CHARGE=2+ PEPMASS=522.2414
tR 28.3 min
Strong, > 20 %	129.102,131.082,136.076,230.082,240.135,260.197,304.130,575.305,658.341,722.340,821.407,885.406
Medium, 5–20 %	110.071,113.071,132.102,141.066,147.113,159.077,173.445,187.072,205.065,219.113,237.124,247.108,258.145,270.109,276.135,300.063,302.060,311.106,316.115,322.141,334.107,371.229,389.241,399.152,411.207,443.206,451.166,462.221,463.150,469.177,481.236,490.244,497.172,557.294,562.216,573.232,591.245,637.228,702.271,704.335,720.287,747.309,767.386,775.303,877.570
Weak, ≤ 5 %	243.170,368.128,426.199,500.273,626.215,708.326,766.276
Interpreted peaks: {"132.10": "y1 +L", "260.20": "y2 +K", "389.24": "y3 +E", "575.31": "y5 +GE", "722.34": "y6 +M(+15.99)", "885.41": "y7 +Y", "443.21": "y7^2", "159.08": "b2 +GT", "322.14": "b3 +Y", "469.18": "b4 +M(+15.99)", "243.17": "y2-NH3", "371.23": "y3-H2O", "500.27": "y4-H2O", "557.29": "y5-H2O", "658.34": "y6-CH4SO", "704.34": "y6-H2O", "821.41": "y7-CH4SO", "411.21": "y7-CH4SO^2", "141.07": "b2-H2O", "304.13": "b3-H2O", "451.17": "b4-H2O", "591.25": "b6-CH4SO", "637.23": "b6-H2O", "720.29": "b7-CH4SO", "766.28": "b7-H2O", "131.08": "a2", "490.24": "p-CH4SO^2", "187.07": "internal GE", "205.07": "internal M(+15.99)G", "240.14": "internal EK-H2O", "258.15": "internal EK", "311.11": "internal YM(+15.99)", "316.12": "internal GEE", "334.11": "internal M(+15.99)GE", "368.13": "internal YM(+15.99)G", "463.15": "internal M(+15.99)GEE", "497.17": "internal YM(+15.99)GE", "136.08": "immonium Y"}
Proposed peptides: {"GTYM(+15.99)GEEKL": "99%"}
PTMs: oxidation on M4; Molecular formula: C44H70N10O17S; Theoretical neutral mass: 1042.4641 Da; Intensity explained: 70%; Cleavages seen: 6 of 8; Protein match: Exosome complex component RRP4 (EXOSC2, Q13868); Protein's organism: Homo sapiens; Observed mass: 1042.468 Da; Residues the ladder does not order: G1-T2, G5-E6

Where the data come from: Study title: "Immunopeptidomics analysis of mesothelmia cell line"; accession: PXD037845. The origin of the sample is Homo sapiens. The peptides were measured without protease digestion. Note that the instrument was Orbitrap Fusion.